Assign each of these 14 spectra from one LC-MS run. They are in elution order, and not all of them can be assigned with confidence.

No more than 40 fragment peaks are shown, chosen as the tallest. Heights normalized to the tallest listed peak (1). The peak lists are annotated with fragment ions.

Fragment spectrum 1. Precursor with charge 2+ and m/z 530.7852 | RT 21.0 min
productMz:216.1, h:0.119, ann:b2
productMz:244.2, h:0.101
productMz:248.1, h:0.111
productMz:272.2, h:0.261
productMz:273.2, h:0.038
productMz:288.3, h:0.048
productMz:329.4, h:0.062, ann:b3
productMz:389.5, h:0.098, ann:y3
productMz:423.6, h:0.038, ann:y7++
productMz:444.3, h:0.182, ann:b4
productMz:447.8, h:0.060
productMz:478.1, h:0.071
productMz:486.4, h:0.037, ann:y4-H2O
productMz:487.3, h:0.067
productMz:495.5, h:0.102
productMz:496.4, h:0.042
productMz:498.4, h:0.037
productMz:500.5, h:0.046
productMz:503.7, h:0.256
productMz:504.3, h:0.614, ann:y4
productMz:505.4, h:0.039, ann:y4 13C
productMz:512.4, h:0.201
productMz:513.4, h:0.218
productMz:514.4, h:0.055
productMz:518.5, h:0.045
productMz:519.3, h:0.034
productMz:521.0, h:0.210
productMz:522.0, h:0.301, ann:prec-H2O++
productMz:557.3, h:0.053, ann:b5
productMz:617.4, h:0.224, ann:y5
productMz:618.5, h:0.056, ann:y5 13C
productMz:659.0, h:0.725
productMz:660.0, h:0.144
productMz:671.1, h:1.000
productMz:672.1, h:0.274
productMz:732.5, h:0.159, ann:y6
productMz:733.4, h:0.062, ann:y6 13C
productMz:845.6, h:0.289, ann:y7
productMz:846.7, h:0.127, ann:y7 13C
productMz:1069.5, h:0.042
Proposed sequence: SQLDIN[Deamidated]NKK (0.95)
Elemental formula: C44H77N13O17
Theoretical neutral mass: 1059.5560 Da
Cleavages seen: 5 of 8
Protein's organism: Mus musculus

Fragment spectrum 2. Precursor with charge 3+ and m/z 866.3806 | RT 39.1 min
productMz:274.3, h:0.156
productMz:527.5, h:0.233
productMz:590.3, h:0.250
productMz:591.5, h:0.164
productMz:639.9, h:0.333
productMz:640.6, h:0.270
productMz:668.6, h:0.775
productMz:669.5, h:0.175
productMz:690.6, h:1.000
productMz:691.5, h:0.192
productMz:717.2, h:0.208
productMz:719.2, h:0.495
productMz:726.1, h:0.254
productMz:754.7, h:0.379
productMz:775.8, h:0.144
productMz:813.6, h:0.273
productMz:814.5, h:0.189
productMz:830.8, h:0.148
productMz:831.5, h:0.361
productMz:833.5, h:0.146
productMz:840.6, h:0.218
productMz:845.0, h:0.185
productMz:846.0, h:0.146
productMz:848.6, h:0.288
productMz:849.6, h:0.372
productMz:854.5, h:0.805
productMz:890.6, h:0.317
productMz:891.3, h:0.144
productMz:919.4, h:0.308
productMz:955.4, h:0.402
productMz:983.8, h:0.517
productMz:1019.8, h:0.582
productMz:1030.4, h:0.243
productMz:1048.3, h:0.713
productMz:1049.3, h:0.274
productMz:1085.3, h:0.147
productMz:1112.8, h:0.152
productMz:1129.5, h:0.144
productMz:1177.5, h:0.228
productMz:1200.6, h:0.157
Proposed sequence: no peptide assigned

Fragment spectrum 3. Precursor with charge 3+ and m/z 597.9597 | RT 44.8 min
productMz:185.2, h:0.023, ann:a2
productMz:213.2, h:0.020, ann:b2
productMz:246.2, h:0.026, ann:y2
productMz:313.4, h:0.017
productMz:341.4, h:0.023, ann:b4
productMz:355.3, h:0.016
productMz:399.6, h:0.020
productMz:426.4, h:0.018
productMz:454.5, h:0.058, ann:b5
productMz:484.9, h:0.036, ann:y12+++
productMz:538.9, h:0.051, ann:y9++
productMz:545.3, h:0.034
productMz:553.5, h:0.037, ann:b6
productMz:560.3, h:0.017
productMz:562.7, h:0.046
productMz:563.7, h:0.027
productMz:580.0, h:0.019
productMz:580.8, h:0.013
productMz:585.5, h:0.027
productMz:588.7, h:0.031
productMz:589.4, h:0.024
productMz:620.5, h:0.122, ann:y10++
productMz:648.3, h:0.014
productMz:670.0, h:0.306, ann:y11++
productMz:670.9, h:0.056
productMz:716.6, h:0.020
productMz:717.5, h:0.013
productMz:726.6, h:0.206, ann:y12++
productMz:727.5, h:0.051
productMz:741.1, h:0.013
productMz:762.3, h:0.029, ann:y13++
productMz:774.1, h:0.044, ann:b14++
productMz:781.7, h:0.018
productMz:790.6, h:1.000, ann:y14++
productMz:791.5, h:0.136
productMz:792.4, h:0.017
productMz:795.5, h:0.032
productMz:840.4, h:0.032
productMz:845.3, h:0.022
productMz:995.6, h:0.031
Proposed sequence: LVGAIVYYDGQHN[Deamidated]DAR (0.65); else LVGAIVYYDGQ[Deamidated]HNDAR (0.30)
Same sequence; the site is what is uncertain.
Protein's organism: Mus musculus

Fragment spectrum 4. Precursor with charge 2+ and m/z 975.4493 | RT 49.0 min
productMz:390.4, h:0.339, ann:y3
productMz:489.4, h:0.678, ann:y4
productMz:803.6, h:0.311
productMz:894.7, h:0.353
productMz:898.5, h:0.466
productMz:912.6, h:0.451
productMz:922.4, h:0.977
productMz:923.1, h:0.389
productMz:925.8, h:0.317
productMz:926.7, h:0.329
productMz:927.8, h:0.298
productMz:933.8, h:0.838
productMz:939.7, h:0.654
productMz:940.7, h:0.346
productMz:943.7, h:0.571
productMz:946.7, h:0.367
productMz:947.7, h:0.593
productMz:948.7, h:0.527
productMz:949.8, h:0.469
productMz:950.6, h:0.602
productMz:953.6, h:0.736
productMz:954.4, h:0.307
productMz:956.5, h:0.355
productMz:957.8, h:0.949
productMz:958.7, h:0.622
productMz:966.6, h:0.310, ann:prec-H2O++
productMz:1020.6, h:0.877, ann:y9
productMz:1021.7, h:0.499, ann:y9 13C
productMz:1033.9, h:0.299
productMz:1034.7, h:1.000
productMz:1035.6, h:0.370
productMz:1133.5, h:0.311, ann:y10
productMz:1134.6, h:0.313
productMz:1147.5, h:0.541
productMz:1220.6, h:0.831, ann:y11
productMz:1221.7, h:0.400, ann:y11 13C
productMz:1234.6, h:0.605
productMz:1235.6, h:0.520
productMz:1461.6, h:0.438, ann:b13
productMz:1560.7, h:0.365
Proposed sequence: C[Propionamide]PTDELSLSNC[Carbamidomethyl]AVVNEK (0.35)

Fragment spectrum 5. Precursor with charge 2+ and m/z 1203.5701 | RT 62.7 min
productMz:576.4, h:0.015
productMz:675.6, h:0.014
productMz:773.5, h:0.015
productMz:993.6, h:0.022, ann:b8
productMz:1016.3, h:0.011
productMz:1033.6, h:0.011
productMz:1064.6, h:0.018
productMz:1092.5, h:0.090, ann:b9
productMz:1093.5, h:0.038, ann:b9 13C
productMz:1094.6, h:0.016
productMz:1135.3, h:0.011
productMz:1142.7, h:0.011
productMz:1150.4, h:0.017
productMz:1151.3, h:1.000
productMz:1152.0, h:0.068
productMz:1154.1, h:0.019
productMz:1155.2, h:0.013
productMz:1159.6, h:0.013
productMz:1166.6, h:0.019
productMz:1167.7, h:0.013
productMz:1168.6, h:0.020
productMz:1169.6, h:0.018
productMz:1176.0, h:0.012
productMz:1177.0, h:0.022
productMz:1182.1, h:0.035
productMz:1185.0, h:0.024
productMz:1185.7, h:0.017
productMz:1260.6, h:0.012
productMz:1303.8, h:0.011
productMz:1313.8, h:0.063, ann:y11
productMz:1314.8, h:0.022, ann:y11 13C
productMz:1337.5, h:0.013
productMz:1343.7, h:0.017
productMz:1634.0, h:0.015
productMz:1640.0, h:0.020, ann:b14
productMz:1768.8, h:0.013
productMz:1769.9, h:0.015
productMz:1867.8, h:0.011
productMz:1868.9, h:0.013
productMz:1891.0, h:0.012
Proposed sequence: RNEDEEGYVPTSYVEVYLDK isolated at M+1 (0.90)
Elemental formula: C106H157N25O39
Theoretical neutral mass: 2404.1071 Da
Cleavages seen: 3 of 19
Protein's organism: Mus musculus

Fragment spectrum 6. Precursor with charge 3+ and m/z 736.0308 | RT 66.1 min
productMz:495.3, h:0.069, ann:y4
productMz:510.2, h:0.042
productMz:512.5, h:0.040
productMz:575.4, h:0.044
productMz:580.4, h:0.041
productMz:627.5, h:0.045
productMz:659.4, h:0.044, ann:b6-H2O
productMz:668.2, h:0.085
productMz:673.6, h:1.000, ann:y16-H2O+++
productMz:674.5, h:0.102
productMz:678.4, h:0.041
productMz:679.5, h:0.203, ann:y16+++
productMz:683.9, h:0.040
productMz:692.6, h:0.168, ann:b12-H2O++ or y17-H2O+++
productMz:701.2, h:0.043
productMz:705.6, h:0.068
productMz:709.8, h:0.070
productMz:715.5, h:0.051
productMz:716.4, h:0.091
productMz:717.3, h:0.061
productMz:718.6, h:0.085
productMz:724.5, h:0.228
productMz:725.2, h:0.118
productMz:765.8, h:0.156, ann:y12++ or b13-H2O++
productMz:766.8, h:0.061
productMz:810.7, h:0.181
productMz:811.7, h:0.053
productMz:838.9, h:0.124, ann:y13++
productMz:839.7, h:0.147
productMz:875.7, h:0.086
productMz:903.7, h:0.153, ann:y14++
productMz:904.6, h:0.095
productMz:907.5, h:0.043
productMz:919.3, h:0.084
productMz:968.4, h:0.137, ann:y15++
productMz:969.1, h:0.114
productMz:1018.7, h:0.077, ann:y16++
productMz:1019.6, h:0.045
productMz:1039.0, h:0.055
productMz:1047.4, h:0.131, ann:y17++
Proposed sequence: LGTEEFPLID[Carbamidomethyl]QTFYPNHK (0.15); else LGTEEFPLIDQTFYPNH[Carbamidomethyl]K (0.10)
Same sequence; the site is what is uncertain.

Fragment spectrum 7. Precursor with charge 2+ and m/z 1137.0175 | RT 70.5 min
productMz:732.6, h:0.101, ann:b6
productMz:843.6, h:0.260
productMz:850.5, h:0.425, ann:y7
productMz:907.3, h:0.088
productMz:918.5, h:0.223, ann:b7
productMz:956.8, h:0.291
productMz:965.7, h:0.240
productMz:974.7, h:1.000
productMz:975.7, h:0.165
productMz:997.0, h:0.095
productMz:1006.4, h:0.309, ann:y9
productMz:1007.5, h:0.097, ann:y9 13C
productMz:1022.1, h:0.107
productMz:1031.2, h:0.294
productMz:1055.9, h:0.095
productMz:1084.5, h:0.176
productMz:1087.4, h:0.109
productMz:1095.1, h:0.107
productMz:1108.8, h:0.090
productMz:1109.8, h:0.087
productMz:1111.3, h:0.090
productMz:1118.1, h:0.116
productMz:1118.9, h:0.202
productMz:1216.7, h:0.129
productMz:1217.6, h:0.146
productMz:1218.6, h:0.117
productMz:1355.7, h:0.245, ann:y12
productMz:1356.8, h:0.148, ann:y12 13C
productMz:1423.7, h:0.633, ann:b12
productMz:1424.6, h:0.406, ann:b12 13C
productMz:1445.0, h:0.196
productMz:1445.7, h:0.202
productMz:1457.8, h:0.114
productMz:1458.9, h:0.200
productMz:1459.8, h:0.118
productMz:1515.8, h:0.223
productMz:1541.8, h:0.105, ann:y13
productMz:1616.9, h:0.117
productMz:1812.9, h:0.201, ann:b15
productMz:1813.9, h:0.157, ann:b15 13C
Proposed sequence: HFQFTAWPDHGVPEYPTPF (0.75)

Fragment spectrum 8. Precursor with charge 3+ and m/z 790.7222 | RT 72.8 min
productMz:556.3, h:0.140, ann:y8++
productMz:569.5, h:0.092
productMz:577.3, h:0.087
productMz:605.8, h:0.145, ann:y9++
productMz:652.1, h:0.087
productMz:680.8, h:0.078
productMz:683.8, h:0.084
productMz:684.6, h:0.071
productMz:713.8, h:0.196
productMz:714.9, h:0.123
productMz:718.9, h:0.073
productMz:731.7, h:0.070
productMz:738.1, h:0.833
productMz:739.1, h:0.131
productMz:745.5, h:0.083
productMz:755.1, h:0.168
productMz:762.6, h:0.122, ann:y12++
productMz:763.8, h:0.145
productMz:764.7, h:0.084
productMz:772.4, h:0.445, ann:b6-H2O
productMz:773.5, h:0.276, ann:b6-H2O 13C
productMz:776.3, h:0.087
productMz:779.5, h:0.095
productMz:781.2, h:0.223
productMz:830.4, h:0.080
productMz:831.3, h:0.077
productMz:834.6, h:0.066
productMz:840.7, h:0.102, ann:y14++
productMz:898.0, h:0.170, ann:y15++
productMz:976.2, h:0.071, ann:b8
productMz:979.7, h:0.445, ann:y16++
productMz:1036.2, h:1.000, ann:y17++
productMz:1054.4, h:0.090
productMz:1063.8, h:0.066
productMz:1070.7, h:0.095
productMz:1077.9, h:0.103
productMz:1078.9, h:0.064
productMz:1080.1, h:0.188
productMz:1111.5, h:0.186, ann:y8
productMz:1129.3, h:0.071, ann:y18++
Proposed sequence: IWIYDVGELAVPHND[Carbamidomethyl]EWTR (0.25); else IWIYDVGELAVPH[Carbamidomethyl]NDEWTR (0.25); else IWIYDVGELAVPHNDE[Carbamidomethyl]WTR (0.20)
Same sequence; the site is what is uncertain.

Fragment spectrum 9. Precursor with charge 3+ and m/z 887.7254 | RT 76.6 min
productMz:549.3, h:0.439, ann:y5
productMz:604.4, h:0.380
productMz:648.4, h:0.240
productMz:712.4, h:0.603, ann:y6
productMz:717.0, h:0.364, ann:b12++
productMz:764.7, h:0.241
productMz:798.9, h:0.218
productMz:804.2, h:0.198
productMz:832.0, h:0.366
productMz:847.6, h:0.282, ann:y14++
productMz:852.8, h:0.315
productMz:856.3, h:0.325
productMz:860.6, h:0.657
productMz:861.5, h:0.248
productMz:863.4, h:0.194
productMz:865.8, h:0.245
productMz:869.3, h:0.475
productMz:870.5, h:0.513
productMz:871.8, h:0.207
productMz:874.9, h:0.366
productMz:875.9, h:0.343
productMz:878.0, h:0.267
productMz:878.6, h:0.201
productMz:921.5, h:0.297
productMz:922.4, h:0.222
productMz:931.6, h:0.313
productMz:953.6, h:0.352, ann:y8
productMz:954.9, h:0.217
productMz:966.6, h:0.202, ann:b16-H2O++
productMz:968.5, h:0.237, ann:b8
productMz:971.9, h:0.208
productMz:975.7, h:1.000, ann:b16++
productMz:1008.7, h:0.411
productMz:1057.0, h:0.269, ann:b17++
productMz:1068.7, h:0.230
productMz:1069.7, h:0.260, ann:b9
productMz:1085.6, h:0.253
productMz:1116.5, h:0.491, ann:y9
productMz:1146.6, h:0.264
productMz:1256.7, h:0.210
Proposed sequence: NESC[Propionamide]SVNYTTDFIYQLYSEEGK (0.35)

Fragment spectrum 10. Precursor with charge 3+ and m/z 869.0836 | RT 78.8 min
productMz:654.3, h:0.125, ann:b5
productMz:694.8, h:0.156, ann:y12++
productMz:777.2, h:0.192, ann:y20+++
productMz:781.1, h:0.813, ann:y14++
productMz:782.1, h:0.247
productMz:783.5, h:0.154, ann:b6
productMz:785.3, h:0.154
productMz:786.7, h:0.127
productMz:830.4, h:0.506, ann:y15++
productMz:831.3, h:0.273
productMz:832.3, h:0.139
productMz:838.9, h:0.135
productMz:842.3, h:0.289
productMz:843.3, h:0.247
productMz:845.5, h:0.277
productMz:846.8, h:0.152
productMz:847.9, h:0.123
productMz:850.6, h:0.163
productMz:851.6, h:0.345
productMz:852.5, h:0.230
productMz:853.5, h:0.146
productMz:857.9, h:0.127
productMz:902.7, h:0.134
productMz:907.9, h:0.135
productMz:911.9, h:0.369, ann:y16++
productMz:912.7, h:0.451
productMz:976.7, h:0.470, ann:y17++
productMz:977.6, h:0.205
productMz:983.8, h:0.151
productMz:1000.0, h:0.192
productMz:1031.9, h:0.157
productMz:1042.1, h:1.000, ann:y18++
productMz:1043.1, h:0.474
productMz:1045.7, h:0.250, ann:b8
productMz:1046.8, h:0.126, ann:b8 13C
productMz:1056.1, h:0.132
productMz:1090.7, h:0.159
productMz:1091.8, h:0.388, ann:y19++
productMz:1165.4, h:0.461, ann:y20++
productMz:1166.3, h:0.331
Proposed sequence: LYFVMEYVN[Deamidated]GGDLMYHIQQVGK (0.80); else LYFVMEYVNGGDLMYHIQQ[Deamidated]VGK (0.05); else LYFVMEYVNGGDLMYHIQ[Deamidated]QVGK (0.05)
Same sequence; the site is what is uncertain.
Protein's organism: Mus musculus

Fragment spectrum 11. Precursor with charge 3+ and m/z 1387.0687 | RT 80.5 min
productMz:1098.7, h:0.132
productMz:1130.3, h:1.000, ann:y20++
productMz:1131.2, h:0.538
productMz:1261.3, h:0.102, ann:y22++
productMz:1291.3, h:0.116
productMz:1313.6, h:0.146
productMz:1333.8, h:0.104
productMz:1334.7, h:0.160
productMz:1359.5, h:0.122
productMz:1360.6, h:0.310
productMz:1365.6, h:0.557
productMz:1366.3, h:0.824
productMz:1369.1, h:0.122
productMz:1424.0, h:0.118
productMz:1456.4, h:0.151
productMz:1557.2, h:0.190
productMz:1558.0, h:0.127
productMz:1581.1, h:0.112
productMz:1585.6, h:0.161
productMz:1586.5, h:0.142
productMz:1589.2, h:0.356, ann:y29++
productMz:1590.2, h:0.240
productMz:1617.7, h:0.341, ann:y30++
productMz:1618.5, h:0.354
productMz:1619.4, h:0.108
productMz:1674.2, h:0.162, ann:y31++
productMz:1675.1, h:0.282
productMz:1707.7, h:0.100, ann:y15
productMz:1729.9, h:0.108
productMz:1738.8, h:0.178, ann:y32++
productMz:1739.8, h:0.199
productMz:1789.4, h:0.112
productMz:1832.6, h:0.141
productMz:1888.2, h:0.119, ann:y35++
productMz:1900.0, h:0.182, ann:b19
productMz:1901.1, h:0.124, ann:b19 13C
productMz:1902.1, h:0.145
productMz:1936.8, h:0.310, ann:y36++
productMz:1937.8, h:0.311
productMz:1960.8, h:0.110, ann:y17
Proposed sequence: TGKPLSVELGPGIM[Oxidation]GAIFDGIQRPLSDISSQTQSIYIPR isolated at M+1 (0.30); else TGKPLSVELGPGIM[Oxidation]GAIFDGIQ[Deamidated]RPLSDISSQTQSIYIPR (0.20); else TGKPLSVELGPGIM[Oxidation]GAIFDGIQRPLSDISSQTQ[Deamidated]SIYIPR (0.15); else TGKPLSVELGPGIM[Oxidation]GAIFDGIQRPLSDISSQ[Deamidated]TQSIYIPR (0.15)

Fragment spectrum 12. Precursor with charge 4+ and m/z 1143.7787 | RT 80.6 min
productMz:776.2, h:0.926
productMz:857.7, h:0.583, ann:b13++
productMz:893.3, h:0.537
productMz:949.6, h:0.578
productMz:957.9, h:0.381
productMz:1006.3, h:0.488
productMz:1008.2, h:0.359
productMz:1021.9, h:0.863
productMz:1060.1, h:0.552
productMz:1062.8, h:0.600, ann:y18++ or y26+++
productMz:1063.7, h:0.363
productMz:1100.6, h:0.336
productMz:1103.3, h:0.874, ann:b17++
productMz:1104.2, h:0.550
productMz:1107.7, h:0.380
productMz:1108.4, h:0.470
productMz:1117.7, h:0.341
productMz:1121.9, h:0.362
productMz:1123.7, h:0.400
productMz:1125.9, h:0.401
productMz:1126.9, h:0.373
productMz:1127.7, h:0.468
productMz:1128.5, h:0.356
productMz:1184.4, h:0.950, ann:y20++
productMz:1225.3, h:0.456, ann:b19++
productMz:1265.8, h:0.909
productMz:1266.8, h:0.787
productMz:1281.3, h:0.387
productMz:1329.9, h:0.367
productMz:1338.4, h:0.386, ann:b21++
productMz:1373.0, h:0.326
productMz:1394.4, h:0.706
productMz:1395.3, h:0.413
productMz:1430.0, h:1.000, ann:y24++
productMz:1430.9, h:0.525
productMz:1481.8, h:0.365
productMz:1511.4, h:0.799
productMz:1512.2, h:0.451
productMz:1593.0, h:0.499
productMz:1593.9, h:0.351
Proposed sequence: RHPYFYAPELLYYAEQYN[Deamidated]EILTQC[Carbamidomethyl]C[Carbamidomethyl]AEADKESC[Carbamidomethyl]LTPK (0.20); else RHPYFYAPELLYYAEQ[Deamidated]YNEILTQC[Carbamidomethyl]C[Carbamidomethyl]AEADKESC[Carbamidomethyl]LTPK (0.10)
Same sequence; the site is what is uncertain.

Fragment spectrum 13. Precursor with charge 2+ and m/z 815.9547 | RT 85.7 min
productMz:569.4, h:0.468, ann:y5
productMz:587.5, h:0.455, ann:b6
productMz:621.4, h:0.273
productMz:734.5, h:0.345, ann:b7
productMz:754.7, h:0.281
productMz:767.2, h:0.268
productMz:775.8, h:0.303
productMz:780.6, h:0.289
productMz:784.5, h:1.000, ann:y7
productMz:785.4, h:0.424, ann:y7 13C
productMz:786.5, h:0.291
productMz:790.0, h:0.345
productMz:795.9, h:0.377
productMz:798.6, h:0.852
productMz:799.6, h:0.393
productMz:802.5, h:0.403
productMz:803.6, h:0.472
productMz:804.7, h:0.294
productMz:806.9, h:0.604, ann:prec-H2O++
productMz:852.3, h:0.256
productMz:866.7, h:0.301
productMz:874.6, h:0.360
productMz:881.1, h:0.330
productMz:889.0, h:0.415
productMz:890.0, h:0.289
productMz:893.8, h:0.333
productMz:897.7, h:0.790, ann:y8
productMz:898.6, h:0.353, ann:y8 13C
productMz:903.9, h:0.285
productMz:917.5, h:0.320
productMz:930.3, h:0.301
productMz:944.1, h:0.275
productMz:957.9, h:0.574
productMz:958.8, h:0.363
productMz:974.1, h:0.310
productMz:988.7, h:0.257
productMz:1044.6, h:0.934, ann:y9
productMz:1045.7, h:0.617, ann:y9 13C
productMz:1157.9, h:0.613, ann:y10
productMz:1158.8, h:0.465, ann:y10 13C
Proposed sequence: FAAAILFLSQSHVAR (0.75)

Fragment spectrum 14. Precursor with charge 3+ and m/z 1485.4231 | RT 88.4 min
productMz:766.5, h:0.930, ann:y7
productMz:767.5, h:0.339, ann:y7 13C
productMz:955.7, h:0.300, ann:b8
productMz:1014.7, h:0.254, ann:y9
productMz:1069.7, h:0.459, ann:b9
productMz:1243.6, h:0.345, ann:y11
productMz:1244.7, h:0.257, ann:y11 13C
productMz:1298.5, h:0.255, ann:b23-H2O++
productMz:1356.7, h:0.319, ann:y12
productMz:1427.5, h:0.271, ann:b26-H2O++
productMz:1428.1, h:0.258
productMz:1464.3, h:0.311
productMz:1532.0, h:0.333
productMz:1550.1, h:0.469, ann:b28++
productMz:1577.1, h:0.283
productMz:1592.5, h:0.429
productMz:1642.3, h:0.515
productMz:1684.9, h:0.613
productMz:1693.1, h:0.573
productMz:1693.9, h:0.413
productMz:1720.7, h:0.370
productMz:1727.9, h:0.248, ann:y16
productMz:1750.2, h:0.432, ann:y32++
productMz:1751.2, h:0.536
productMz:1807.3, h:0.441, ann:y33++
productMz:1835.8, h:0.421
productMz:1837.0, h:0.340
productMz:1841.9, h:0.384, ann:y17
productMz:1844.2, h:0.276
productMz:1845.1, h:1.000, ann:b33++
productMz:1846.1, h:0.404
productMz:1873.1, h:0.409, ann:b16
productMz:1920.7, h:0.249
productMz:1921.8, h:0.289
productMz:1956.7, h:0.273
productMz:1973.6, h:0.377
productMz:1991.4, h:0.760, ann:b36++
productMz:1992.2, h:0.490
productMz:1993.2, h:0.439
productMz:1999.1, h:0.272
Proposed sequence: THLYTLILNPDN[Deamidated]SFEILVDQSVVNSGNLLNDM[Oxidation]TPPVNPSR (0.45); else THLYTLILNPDNSFEILVDQSVVNSGNLLNDM[Oxidation]TPPVNPSR isolated at M+1 (0.20); else THLYTLILNPDNSFEILVDQ[Deamidated]SVVNSGNLLNDM[Oxidation]TPPVNPSR (0.10)

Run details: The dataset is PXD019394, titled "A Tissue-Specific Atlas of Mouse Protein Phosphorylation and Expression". The sample under study is from Mus musculus. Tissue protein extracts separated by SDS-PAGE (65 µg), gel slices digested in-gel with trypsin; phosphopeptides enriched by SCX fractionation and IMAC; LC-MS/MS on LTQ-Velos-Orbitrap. Sample conditions: run type: fraction series; material: brain; extract: whole proteome, in-gel tryptic digest; fraction: 6. The proteins had been digested by trypsin. MS/MS fragmentation: CID. Fragment masses are of low resolution, good to about 0.5 m/z.